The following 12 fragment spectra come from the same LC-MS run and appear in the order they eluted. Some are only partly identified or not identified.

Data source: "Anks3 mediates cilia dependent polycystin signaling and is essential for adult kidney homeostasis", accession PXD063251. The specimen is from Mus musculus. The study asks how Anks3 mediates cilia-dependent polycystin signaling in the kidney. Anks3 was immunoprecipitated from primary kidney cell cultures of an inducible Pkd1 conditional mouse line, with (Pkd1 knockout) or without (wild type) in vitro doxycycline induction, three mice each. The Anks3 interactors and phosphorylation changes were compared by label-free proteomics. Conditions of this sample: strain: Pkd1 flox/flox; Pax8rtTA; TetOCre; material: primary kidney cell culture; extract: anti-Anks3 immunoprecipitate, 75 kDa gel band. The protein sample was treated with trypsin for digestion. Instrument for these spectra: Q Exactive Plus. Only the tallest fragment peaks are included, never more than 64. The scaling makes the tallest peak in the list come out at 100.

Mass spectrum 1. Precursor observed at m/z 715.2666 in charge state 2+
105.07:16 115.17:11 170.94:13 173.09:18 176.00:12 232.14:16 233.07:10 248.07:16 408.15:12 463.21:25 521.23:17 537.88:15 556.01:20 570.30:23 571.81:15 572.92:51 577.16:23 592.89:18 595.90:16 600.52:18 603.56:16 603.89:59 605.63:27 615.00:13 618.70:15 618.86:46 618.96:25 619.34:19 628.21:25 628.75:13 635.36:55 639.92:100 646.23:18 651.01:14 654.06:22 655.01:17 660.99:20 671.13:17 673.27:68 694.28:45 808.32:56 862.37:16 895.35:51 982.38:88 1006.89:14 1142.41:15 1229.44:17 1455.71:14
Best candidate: EASC(cam)SSNC(cam)AGC(pam)GR
Confidence: favoured
Measured neutral mass: 1428.519 Da
Annotated peaks: y2 +GR = 232.14 | y4 +GC(pam) = 463.21 | y6 +C(cam)A = 694.28 | y7 +N = 808.32 | y8 +S = 895.35 | y9 +S = 982.38 | y10 +C(cam) = 1142.41 | y11 +S = 1229.44 | a2 = 173.09

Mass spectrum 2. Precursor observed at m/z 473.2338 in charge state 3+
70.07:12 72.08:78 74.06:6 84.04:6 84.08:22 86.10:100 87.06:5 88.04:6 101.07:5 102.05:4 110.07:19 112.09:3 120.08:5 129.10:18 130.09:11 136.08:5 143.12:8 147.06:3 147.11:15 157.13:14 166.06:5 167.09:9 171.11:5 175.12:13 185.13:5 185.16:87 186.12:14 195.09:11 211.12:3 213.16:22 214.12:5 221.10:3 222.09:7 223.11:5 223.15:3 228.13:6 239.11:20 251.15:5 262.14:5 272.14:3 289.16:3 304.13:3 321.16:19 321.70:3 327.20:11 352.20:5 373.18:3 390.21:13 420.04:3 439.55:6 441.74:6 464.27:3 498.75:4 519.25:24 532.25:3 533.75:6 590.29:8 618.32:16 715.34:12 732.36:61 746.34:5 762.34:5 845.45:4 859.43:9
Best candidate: THLVDRPYDC(pam)K
Confidence: outside chance
Measured neutral mass: 1416.680 Da
Annotated peaks: y1 +K = 147.11 | y1 2+ = 74.06 | y2 +C(pam) = 321.16 | y8 2+ = 533.75 | y9 2+ +L = 590.29 | y10 3+ +H = 439.55 | b2 +TH = 239.11 | b3 +L = 352.20 | y1-H2O = 129.10 | y1-NH3 = 130.09 | y2-NH3 = 304.13 | b2-H2O = 221.10 | a2 = 211.12 | internal DRPY = 532.25 | Imm-P = 70.07 | Imm-V = 72.08 | Imm-K-NH3 = 84.08 | Imm-L/I = 86.10 | Imm-D = 88.04 | Imm-H = 110.07 | Imm-R-NH3 = 112.09 | Imm-Y = 136.08

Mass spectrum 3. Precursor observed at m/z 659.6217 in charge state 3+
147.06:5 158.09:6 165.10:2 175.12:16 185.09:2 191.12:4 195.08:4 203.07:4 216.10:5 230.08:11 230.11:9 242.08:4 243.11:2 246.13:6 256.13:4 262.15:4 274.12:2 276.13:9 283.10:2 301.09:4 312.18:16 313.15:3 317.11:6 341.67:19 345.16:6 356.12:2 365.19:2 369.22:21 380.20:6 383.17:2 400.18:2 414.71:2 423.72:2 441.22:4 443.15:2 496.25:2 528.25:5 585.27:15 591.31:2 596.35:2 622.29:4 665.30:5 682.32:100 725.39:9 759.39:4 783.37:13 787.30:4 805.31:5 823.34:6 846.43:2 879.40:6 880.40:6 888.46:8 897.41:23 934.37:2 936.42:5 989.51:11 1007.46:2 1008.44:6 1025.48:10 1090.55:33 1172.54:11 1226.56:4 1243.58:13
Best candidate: GGDSGSC(pam)VAFQNTPGSEHR
Confidence: favoured
Measured neutral mass: 1975.843 Da
Annotated peaks: y1 +R = 175.12 | y2 +H = 312.18 | y3 +E = 441.22 | y4 +S = 528.25 | y5 +G = 585.27 | y6 +P = 682.32 | y6 2+ = 341.67 | y7 +T = 783.37 | y8 +N = 897.41 | y9 +Q = 1025.48 | y10 +F = 1172.54 | y11 +A = 1243.58 | y11 2+ = 622.29 | b3 +GGD = 230.08 | b4 +S = 317.11 | b9 = 805.31 | y1-NH3 = 158.09 | y6-NH3 = 665.30 | y8-H2O = 879.40 | y8-NH3 = 880.40 | y9-H2O = 1007.46 | y9-NH3 = 1008.44 | y11-NH3 = 1226.56 | b5-H2O = 356.12 | b6-H2O = 443.15 | b9-H2O = 787.30 | b10-H2O = 934.37 | internal DS = 203.07 | internal NT = 216.10 | internal QN = 243.11 | internal C(pam)V-CO = 246.13 | internal TPG = 256.13 | internal C(pam)V = 274.12 | internal FQ = 276.13 | internal NTP = 313.15 | internal C(pam)VA = 345.16

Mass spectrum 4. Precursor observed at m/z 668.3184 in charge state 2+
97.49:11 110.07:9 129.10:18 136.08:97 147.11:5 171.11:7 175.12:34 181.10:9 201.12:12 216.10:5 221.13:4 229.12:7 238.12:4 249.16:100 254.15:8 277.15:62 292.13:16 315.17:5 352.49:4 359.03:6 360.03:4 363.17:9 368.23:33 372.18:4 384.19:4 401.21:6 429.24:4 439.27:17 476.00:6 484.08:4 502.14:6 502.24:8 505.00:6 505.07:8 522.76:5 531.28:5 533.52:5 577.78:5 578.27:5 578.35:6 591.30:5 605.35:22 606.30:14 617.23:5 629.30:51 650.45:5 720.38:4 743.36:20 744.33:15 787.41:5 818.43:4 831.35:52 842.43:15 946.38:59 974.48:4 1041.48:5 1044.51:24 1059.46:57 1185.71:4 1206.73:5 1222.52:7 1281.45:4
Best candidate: YQAMVHC(pam)GSIR
Confidence: favoured
Measured neutral mass: 1334.622 Da
Annotated peaks: y1 +R = 175.12 | y5 = 606.30 | y6 +H = 743.36 | y6 2+ = 372.18 | y7 +V = 842.43 | y9 +AM = 1044.51 | y9 2+ = 522.76 | b2 +YQ = 292.13 | b3 +A = 363.17 | y10-H2O 2+ = 577.78 | y10-NH3 2+ = 578.27 | Imm-H = 110.07 | Imm-Y = 136.08

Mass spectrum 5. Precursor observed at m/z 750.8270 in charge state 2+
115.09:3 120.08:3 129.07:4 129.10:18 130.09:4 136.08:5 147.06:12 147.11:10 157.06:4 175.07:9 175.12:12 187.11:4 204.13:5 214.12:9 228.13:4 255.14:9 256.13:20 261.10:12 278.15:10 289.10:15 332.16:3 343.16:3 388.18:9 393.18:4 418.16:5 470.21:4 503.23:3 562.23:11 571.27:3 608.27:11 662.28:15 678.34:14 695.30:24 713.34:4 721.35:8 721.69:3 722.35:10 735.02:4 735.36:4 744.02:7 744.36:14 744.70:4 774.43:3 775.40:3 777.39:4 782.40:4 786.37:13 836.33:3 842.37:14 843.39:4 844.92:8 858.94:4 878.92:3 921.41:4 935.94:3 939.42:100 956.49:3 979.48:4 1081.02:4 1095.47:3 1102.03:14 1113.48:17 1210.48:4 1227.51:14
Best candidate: SSVNC(pam)PFSSQDMK
Confidence: probable
PTMs: propionamide on C5
Matched intensity: 62%
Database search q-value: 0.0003
Measured neutral mass: 1499.639 Da
Annotated peaks: y1 +K = 147.11 | y2 +M = 278.15 | y3 +D = 393.18 | y5 +SQ = 608.27 | y6 +S = 695.30 | y7 +F = 842.37 | y8 +P = 939.42 | y8 2+ = 470.21 | y9 +C(pam) = 1113.48 | y10 +N = 1227.51 | b2 +SS = 175.07 | b5 +VNC(pam) = 562.23 | y1-H2O = 129.10 | y1-NH3 = 130.09 | y4-H2O = 503.23 | y8-H2O = 921.41 | y9-H2O = 1095.47 | y10-NH3 = 1210.48 | b2-H2O = 157.06 | b3-H2O = 256.13 | internal SV = 187.11 | internal VN = 214.12 | internal NC(pam)-CO = 261.10 | internal NC(pam) = 289.10 | internal PFS = 332.16 | internal SSQD = 418.16 | internal PFSSQD = 662.28 | Imm-F = 120.08

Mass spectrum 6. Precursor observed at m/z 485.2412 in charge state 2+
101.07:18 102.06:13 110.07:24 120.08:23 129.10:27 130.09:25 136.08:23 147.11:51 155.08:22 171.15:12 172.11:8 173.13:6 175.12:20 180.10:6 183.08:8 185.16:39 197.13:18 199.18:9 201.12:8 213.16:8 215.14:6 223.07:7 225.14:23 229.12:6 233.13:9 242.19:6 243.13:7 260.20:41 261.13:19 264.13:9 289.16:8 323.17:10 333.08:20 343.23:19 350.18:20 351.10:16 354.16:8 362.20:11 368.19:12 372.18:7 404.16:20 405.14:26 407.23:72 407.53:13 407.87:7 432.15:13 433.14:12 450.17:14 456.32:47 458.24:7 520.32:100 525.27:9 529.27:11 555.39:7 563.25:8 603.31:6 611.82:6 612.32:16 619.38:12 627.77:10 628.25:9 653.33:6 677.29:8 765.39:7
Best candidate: QAC(triox)VLM(ox)IK
Confidence: probable
PTMs: trioxidation on C3 and oxidation on M6
Matched intensity: 49%
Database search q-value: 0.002
Measured neutral mass: 968.468 Da
Annotated peaks: y1 +K = 147.11 | y2 +I = 260.20 | y3 +M(ox) = 407.23 | y4 +L = 520.32 | y5 +V = 619.38 | b3 +QAC(triox) = 351.10 | b4 +V = 450.17 | b5 +L = 563.25 | y1-H2O = 129.10 | y1-NH3 = 130.09 | y2-H2O = 242.19 | y3-CH4SO = 343.23 | y4-CH4SO = 456.32 | y5-CH4SO = 555.39 | b2-NH3 = 183.08 | b3-H2O = 333.08 | b4-H2O = 432.15 | b4-NH3 = 433.14 | a1 = 101.07 | a2 = 172.11

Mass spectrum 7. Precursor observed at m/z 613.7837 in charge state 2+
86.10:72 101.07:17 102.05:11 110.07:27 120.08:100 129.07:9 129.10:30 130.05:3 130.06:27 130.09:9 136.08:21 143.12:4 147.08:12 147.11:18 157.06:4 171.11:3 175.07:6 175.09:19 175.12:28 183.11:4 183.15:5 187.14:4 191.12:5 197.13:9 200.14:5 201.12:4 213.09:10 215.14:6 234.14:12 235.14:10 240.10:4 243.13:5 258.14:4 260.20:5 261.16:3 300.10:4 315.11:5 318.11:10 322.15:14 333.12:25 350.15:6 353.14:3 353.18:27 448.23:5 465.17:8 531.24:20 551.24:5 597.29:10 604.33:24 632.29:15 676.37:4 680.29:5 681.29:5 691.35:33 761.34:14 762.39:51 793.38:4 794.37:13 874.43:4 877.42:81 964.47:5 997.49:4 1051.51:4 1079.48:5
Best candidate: FW(ox)DASGVC(cam)LR
Confidence: probable
PTMs: oxidation on W2 and carbamidomethylation on C8
Matched intensity: 49%
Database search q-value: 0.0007
Measured neutral mass: 1225.553 Da
Annotated peaks: y1 +R = 175.12 | y3 +C(cam)L = 448.23 | y5 +GV = 604.33 | y6 +S = 691.35 | y7 +A = 762.39 | y8 +D = 877.42 | y9 +W(ox) = 1079.48 | b2 +FW(ox) = 350.15 | b3 +D = 465.17 | y9-H2O 2+ = 531.24 | a2 = 322.15 | internal W(ox)D = 318.11 | Imm-L/I = 86.10 | Imm-F = 120.08

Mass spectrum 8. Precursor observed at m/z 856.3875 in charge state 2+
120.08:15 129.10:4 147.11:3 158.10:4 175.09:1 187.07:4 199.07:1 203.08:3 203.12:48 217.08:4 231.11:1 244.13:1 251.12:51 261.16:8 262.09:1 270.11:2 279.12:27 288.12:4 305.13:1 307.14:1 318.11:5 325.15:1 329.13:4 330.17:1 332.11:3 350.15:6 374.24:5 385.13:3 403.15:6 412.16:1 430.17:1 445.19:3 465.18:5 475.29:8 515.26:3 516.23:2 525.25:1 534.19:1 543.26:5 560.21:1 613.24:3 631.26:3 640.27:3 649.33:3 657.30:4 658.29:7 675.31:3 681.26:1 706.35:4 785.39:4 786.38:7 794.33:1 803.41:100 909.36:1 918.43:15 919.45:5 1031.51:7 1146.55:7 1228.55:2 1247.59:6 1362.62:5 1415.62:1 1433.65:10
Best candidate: FMADTDLDPGC(pam)TLNK
Confidence: probable
PTMs: propionamide on C11
Matched intensity: 77%
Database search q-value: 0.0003
Measured neutral mass: 1710.760 Da
Annotated peaks: y1 +K = 147.11 | y2 +N = 261.16 | y3 +L = 374.24 | y4 +T = 475.29 | y5 +C(pam) = 649.33 | y6 +G = 706.35 | y7 +P = 803.41 | y8 +D = 918.43 | y9 +L = 1031.51 | y10 +D = 1146.55 | y11 +T = 1247.59 | y12 +D = 1362.62 | y13 +A = 1433.65 | b2 +FM = 279.12 | b3 +A = 350.15 | b4 +D = 465.18 | b6 +TD = 681.26 | b7 +L = 794.33 | b8 +D = 909.36 | y1-H2O = 129.10 | y2-NH3 = 244.13 | y7-H2O = 785.39 | y7-NH3 = 786.38 | a2 = 251.12 | internal MA-CO = 175.09 | internal AD = 187.07 | internal DT-H2O = 199.07 | internal MA = 203.08 | internal DT = 217.08 | internal DPG = 270.11 | internal ADT = 288.12 | internal MAD = 318.11 | internal PGC(pam) = 329.13 | internal TDL = 330.17 | internal DTD = 332.11 | internal ADTD = 403.15 | internal PGC(pam)T = 430.17 | internal DTDL = 445.19 | internal PGC(pam)TLN = 657.30 | Imm-F = 120.08

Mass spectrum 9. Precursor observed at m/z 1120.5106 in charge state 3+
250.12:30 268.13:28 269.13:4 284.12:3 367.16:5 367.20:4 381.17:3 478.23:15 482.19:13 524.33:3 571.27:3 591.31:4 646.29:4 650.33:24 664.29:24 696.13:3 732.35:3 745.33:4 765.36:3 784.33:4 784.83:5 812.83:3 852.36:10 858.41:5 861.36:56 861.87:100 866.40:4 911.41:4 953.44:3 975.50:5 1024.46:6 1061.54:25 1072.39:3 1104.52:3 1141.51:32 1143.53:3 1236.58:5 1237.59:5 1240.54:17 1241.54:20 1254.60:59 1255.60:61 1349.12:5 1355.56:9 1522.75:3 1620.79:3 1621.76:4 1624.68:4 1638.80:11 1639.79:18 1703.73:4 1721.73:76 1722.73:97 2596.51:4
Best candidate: GPEGPPEPPPADIPSTVPGPDDSEGTTDTSLC(cam)R(me)
Confidence: outside chance
Measured neutral mass: 3358.510 Da
Annotated peaks: y5 = 650.33 | y6 +D = 765.36 | y7 +T = 866.40 | y9 +GT = 1024.46 | y11 +SE = 1240.54 | y12 +D = 1355.56 | y14 2+ +PD = 784.33 | y15 +G = 1624.68 | y16 +P = 1721.73 | y16 2+ = 861.36 | b3 +GPE = 284.12 | b7 = 664.29 | b9 +PP = 858.41 | b12 +PAD = 1141.51 | b13 +I = 1254.60 | b17 = 1638.80 | y16-H2O = 1703.73 | y16-H2O 2+ = 852.36 | b7-H2O = 646.29 | b13-H2O = 1236.58 | b17-H2O = 1620.79 | internal PGPD = 367.16 | internal PEGP = 381.17 | internal PEGPP = 478.23 | internal PGPDD = 482.19 | internal PPPADI = 591.31 | y14 2+ iso1 = 784.83 | y16 2+ iso1 = 861.87 | b13-H2O iso1 = 1237.59 | y11 iso1 = 1241.54 | b13 iso1 = 1255.60 | b17 iso1 = 1639.79 | y16 iso1 = 1722.73

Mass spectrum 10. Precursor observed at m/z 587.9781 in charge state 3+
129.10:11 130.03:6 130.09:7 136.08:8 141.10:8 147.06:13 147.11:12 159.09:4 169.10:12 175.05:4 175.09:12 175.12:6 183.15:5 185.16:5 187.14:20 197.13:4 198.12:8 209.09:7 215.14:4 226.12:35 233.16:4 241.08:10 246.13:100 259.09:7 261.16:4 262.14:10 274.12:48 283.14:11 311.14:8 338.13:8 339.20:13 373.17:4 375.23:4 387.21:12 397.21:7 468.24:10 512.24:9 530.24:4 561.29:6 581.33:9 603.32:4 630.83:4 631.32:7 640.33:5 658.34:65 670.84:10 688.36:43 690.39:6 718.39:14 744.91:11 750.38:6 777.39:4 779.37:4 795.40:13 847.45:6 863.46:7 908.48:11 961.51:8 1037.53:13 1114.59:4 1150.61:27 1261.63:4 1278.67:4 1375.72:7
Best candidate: C(pam)VLPQLELHPGLEDK
Confidence: favoured
Measured neutral mass: 1760.912 Da
Annotated peaks: y1 +K = 147.11 | y2 +D = 262.14 | y5 +GLE = 561.29 | y6 +P = 658.34 | y7 +H = 795.40 | y8 +L = 908.48 | y9 +E = 1037.53 | y10 +L = 1150.61 | y11 +Q = 1278.67 | y12 +P = 1375.72 | y12 2+ = 688.36 | y13 2+ +L = 744.91 | b2 +C(pam)V = 274.12 | b3 +L = 387.21 | y1-H2O = 129.10 | y1-NH3 = 130.09 | y3-H2O = 373.17 | y6-H2O = 640.33 | y7-H2O = 777.39 | y11-NH3 = 1261.63 | y11-H2O 2+ = 630.83 | y11-NH3 2+ = 631.32 | a1 = 147.06 | a2 = 246.13 | internal PQ-CO = 198.12 | internal PQ = 226.12 | internal LPQ = 339.20 | internal PGLE = 397.21 | internal PQLE = 468.24 | internal PGLED = 512.24 | internal PQLEL = 581.33 | internal PQLELH = 718.39

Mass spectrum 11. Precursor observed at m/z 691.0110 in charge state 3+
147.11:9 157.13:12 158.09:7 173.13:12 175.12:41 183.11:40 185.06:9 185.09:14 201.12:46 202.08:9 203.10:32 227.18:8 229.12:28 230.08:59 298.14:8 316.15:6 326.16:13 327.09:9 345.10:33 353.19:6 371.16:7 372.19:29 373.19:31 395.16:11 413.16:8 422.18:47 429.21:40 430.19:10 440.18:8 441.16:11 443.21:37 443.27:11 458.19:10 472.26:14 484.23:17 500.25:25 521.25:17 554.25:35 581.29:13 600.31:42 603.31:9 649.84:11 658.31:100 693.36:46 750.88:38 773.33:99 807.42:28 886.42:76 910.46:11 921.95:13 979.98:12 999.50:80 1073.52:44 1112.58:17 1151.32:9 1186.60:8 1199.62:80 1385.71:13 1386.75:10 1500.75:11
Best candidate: LDN(deam)NLDSVSLLIDHVC(cam)SR
Confidence: uncertain
Competing matches: LDNN(deam)LDSVSLLIDHVC(cam)SR [uncertain]
Measured neutral mass: 2070.011 Da
Annotated peaks, taking the likeliest candidate: y1 +R = 175.12 | y3 +C(cam)S = 422.18 | y4 +V = 521.25 | y5 +H = 658.31 | y7 +ID = 886.42 | y8 +L = 999.50 | y8 2+ = 500.25 | y9 +L = 1112.58 | y10 +S = 1199.62 | y10 2+ = 600.31 | y11 2+ +V = 649.84 | y12 +S = 1385.71 | y12 2+ = 693.36 | y13 +D = 1500.75 | y13 2+ = 750.88 | y14 2+ +L = 807.42 | y16 2+ +N(deam)N = 921.95 | b2 +LD = 229.12 | b4 +N(deam)N = 458.19 | b7 +LDS = 773.33 | y1-NH3 = 158.09 | b4-H2O = 440.18 | b4-NH3 = 441.16 | b5-NH3 = 554.25 | a2 = 201.12 | a3 = 316.15 | a4 = 430.19 | internal N(deam)N-CO = 202.08 | internal LL = 227.18 | internal N(deam)N = 230.08 | internal DN(deam)N = 345.10

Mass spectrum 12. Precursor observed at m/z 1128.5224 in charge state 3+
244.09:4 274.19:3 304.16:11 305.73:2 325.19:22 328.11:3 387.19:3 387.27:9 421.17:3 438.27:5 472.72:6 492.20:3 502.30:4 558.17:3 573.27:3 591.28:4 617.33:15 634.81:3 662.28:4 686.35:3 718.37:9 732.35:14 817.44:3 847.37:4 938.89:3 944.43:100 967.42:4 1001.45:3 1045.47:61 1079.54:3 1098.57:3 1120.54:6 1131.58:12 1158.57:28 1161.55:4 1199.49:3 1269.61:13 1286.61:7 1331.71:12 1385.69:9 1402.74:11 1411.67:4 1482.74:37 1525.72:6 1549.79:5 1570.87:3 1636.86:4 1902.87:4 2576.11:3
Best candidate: ISGEFGLDNFDSQFTNEPVQLTPDDDDIVR
Confidence: probable
PTMs: none
Matched intensity: 75%
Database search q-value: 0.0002
Measured neutral mass: 3382.545 Da
Peptide ends: one end was not made by the enzyme
Annotated peaks: y2 +VR = 274.19 | y3 +I = 387.27 | y4 +D = 502.30 | y5 +D = 617.33 | y6 +D = 732.35 | y7 +D = 847.37 | y8 +P = 944.43 | y8 2+ = 472.72 | y9 +T = 1045.47 | y10 +L = 1158.57 | y11 +Q = 1286.61 | y12 +V = 1385.69 | y13 +P = 1482.74 | b4 = 387.19 | b6 +FG = 591.28 | y11-NH3 = 1269.61 | y11-H2O 2+ = 634.81 | b6-H2O = 573.27 | b7-H2O = 686.35 | internal NE = 244.09 | internal PVQ = 325.19 | internal PDD = 328.11 | internal SGEF = 421.17 | internal PVQL = 438.27 | internal PDDDD = 558.17